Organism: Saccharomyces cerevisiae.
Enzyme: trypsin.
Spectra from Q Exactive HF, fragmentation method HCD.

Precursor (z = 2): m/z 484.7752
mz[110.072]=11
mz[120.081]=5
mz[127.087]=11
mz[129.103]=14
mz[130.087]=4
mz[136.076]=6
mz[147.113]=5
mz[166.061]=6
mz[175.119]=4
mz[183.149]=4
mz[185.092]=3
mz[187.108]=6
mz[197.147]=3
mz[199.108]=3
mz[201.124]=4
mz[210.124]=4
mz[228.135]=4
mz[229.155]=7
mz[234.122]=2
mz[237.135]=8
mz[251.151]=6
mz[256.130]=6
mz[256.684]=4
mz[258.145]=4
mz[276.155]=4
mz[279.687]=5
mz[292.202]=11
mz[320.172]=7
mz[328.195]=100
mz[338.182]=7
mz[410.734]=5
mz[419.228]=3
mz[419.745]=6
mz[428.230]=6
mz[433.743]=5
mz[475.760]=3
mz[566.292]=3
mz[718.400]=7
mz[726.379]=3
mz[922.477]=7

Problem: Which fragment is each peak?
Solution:
mz,ion
147.113,y1 +K
276.155,y2 +E
718.400,y6
428.230,y7²⁺ +H
251.151,b2 +IH
338.182,b3 +S
129.103,y1-H2O
130.087,y1-NH3
258.145,y2-H2O
419.228,y7-H2O²⁺
320.172,b3-H2O
110.072,imm H

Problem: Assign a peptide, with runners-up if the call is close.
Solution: IHSLLEEK (confident)